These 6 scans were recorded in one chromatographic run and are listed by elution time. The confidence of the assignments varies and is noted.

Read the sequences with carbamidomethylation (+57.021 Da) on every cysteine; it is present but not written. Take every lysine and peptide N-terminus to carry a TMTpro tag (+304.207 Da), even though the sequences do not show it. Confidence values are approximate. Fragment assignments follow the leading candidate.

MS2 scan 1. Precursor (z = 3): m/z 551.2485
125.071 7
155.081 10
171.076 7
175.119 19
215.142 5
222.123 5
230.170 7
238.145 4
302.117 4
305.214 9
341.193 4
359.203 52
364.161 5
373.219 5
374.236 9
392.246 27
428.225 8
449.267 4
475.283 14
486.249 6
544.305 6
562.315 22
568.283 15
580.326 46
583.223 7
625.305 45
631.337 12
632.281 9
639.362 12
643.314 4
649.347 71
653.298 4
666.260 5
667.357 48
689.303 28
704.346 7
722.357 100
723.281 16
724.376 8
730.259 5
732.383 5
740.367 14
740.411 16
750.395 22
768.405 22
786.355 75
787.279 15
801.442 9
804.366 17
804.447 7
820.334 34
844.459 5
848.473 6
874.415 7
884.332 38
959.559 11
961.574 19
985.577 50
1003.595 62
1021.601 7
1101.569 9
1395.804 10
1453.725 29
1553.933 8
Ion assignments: 786.355 -> y8-H3PO4; 649.347 -> b4-H2O; 359.203 -> y3; 667.357 -> b4; 580.326 -> b3; 884.332 -> y8; 820.334 -> y8-CH4SO; 689.303 -> y7-H3PO4; 392.246 -> b1; 562.315 -> b3-H2O; 768.405 -> b5; 750.395 -> b5-H2O; 175.119 -> y1; 723.281 -> y7-CH4SO; 740.411 -> a5; 787.279 -> y7; 475.283 -> b2-H2O; 639.362 -> a4; 155.081 -> int. PG; 305.214 -> intact tag; 632.281 -> y6-H3PO4; 428.225 -> y4-H3PO4; 583.223 -> y5; 666.260 -> y6-CH4SO; 730.259 -> y6; 302.117 -> int. PGM(ox); 341.193 -> y3-H2O
Assignment: STSSTPGM(ox)GS(ph)PSR (near certain, 98%)

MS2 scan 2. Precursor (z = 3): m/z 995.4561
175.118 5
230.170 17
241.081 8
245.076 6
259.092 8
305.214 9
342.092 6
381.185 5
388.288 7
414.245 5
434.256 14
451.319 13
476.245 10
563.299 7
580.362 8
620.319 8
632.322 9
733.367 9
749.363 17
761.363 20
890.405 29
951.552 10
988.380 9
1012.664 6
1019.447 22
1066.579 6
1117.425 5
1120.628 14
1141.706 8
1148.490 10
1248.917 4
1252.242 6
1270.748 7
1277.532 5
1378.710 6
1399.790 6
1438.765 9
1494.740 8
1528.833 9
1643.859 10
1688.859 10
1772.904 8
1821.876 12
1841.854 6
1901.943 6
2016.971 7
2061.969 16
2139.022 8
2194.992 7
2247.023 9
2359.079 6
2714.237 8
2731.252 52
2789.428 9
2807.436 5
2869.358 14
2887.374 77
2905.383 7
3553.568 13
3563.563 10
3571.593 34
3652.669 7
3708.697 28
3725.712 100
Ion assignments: 1019.447 -> y14(2+); 749.363 -> b4; 434.256 -> b1; 1120.628 -> y7; 476.245 -> y4; 305.214 -> intact tag; 620.319 -> b3; 1378.710 -> y9; 175.118 -> y1
Assignment: EGEEPTVY(ph)SDDEEPKDETAR (likely, 70%); EGEEPTVYS(ph)DDEEPKDETAR (long shot, 10%); EGEEPT(ph)VYSDDEEPKDETAR (long shot, 5%)

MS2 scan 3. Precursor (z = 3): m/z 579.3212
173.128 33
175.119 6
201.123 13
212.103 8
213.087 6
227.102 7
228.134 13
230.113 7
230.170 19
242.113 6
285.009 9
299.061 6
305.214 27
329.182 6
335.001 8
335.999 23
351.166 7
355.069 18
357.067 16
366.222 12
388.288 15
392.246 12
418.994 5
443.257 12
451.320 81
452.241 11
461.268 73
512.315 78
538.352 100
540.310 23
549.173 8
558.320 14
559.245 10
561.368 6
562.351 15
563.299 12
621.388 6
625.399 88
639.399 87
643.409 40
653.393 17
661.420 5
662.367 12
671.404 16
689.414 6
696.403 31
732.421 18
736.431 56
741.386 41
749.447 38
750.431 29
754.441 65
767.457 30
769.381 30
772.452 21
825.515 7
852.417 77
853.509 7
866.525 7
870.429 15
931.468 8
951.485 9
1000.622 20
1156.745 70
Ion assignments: 538.352 -> y2; 639.399 -> y3; 451.320 -> y1; 852.417 -> b5-H2O; 461.268 -> b2-H3PO4; 741.386 -> a4; 749.447 -> y4-H2O; 173.128 -> int. TV-CO; 769.381 -> b4; 767.457 -> y4; 750.431 -> y4-NH3; 305.214 -> intact tag; 772.452 -> b5-H3PO4; 671.404 -> b4-H3PO4; 870.429 -> b5; 558.320 -> b3-H3PO4; 201.123 -> int. TV; 228.134 -> int. VQ; 392.246 -> b1; 559.245 -> b2; 951.485 -> b6-H2O; 212.103 -> int. QT-H2O; 866.525 -> y5; 230.113 -> int. QT; 329.182 -> int. TVQ; 621.388 -> y3-H2O
Assignment: SS(ph)PITVQTSK (near certain, 99%)

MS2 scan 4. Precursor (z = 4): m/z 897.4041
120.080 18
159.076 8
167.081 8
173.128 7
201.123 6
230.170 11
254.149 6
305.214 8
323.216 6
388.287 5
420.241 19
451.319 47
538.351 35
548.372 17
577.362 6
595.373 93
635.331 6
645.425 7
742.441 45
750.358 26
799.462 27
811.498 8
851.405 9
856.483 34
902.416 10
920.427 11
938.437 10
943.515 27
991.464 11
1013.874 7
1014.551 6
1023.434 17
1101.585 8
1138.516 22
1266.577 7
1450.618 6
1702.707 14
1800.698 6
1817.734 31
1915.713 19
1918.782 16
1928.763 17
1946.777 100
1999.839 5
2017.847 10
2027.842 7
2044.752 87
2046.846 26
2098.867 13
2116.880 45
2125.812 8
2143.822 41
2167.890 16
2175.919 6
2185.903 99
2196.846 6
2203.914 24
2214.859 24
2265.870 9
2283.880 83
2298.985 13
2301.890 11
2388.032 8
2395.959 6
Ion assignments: 1946.777 -> b15-H3PO4; 595.373 -> y3; 2044.752 -> b15; 2283.880 -> b18-H2O; 451.319 -> y1; 2116.880 -> b17-H3PO4; 742.441 -> y4; 2143.822 -> b16; 538.351 -> y2; 856.483 -> y6; 1817.734 -> b14-H3PO4; 943.515 -> y7; 799.462 -> y5; 750.358 -> b4; 2203.914 -> b18-H3PO4; 2214.859 -> b17; 1138.516 -> b8; 420.241 -> b1; 1915.713 -> b14; 120.080 -> imm F; 1023.434 -> b16-H3PO4(2+); 1702.707 -> b13-H3PO4; 920.427 -> b6-H2O; 2301.890 -> b18; 991.464 -> b7-H2O; 938.437 -> b6; 851.405 -> b5; 2125.812 -> b16-H2O; 305.214 -> intact tag; 2388.032 -> b20-H3PO4; 159.076 -> int. SA; 1101.585 -> y9; 1266.577 -> b9; 1013.874 -> b15-H2O(2+); 173.128 -> int. SL-CO; 201.123 -> int. SL; 1800.698 -> b13; 635.331 -> b3; 577.362 -> y3-H2O; 1450.618 -> b11-H3PO4; 2196.846 -> b17-H2O; 1014.551 -> y8
Assignment: DSQDTSAEQS(ph)DHDDEVASLASASGGFGSK (near certain, 99%)

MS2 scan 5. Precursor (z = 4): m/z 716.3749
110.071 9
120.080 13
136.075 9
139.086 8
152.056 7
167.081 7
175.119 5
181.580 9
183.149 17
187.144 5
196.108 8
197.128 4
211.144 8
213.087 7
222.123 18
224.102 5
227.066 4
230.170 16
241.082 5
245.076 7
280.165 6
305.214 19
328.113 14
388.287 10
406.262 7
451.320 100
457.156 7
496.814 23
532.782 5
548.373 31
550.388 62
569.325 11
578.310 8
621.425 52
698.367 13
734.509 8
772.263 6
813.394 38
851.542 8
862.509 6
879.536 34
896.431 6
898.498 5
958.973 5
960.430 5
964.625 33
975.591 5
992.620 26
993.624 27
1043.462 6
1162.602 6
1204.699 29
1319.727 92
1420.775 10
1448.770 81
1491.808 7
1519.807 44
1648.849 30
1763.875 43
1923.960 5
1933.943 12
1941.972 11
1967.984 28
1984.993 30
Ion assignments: 451.320 -> y1; 1319.727 -> b9; 1448.770 -> b10; 550.388 -> y2; 621.425 -> y3; 1519.807 -> b11; 1763.875 -> b13; 879.536 -> b5; 964.625 -> a6; 1648.849 -> b12; 1204.699 -> b8; 993.624 -> b6 isotope; 992.620 -> b6; 496.814 -> b6(2+); 305.214 -> intact tag; 183.149 -> int. LP-CO; 328.113 -> int. PDD; 120.080 -> imm F; 1933.943 -> b15-H3PO4; 1420.775 -> a10; 734.509 -> y4; 211.144 -> int. LP; 851.542 -> a5; 245.076 -> int. DE; 457.156 -> int. PDDE; 213.087 -> int. PD; 1491.808 -> a11; 862.509 -> b5-NH3; 975.591 -> b6-NH3; 227.066 -> int. DE-H2O
Assignment: RVTFALPDDEAEDTS(ph)PLAVK (very likely, 95%)

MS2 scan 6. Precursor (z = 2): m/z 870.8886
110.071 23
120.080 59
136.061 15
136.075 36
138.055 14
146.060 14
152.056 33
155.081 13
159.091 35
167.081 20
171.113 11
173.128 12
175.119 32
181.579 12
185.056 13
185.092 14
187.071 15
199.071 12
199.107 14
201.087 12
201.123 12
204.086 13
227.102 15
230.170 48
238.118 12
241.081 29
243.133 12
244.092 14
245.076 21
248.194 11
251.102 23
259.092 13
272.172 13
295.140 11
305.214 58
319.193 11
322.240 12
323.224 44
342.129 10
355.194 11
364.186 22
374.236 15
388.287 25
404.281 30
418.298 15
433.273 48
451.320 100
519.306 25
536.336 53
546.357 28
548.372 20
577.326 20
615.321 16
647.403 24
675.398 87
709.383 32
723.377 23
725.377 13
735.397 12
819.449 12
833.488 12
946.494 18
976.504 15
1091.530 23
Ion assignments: 675.398 -> b3; 305.214 -> intact tag; 433.273 -> b1; 136.075 -> imm Y; 159.091 -> imm W; 546.357 -> b2; 647.403 -> a3; 251.102 -> y2-H3PO4; 1091.530 -> b6; 364.186 -> y3-H3PO4; 976.504 -> b5
Assignment: QLEWDDSTLS(ph)Y (toss-up, 50%); QLEWDDSTLSY(ph) (long shot, 30%); QLEWDDS(ph)TLSY (long shot, 10%); QLEWDDST(ph)LSY (long shot, 5%)

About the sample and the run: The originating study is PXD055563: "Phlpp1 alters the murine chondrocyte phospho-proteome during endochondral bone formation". The biological source of the sample is Mus musculus. Sample conditions: material: chondrocytes; extract: phosphopeptide enriched (Fe-NTA); fraction: 11. Cleaved with trypsin. The instrument in this experiment was Orbitrap Fusion Lumos.